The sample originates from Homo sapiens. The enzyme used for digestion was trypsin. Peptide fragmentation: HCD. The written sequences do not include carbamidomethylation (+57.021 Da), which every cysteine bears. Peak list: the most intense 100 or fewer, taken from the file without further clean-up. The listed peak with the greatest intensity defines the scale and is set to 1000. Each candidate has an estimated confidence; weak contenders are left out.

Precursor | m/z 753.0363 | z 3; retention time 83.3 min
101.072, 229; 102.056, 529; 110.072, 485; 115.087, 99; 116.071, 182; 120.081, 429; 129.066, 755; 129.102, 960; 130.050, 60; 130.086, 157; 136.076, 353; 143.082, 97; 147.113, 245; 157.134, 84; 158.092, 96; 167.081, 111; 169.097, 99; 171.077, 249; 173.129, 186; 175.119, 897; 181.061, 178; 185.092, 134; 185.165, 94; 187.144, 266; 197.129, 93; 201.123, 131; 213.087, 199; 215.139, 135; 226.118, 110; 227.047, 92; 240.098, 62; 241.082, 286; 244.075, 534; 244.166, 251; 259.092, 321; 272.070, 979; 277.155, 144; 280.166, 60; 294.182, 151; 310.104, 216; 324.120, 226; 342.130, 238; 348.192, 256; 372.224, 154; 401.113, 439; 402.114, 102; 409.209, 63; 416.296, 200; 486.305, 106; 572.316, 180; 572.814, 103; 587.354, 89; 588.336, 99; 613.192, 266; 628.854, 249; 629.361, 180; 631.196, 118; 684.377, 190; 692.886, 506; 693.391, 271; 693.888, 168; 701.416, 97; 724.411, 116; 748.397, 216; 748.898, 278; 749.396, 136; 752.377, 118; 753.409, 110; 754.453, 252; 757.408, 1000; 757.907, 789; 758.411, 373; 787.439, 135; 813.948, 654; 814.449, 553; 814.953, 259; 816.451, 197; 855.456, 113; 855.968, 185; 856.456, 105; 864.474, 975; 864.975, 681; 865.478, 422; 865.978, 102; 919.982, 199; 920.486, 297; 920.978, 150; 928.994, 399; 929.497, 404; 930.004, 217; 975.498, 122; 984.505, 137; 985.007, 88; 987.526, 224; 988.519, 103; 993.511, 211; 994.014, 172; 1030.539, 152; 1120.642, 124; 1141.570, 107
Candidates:
- [-17.0265]-QCEETIEQLRAENQELKR: 0.99
PTMs: cyclisation to pyroglutamate on the N-terminus
Formula: C92H153N29O35S
Monoisotopic mass: 2256.0805 Da
Precursor mass error: +2.9 ppm
Matched intensity: 63%
Bond coverage: 12 of 17
Measured neutral mass: 2256.087 Da
Residues the ladder does not order: Q1-C2, A11-E12, N13-E15, L16-K17
Marked peaks: 175.119: y1, 416.296: y3, 787.439: y6, 987.526: y8, 572.316: y9^2, 628.854: y10^2, 692.886: y11^2, 757.408: y12^2, 813.948: y13^2, 864.474: y14^2, 928.994: y15^2, 993.511: y16^2, 272.070: b2, 401.113: b3, 631.196: b5, 158.092: y1-17, 684.377: y11-17^2, 748.397: y12-18^2, 748.898: y12-17^2, 855.968: y14-17^2, 919.982: y15-18^2, 920.486: y15-17^2, 984.505: y16-18^2, 613.192: b5-18, 244.075: a2, 187.144: int TI-28, 197.129: int TI-18, 215.139: int TI, 241.082: int EE-18, 259.092: int EE, 101.072: Q immonium, 102.056: E immonium, 402.114: b3 M+1, 572.814: y9^2 M+1, 629.361: y10^2 M+1, 693.391: y11^2 M+1, 693.888: y11^2 M+2, 749.396: y12-17^2 M+1, 757.907: y12^2 M+1, 758.411: y12^2 M+2, 814.449: y13^2 M+1, 814.953: y13^2 M+2, 864.975: y14^2 M+1, 865.478: y14^2 M+2, 865.978: y14^2 M+3, 929.497: y15^2 M+1, 930.004: y15^2 M+2, 985.007: y16-18^2 M+1, 994.014: y16^2 M+1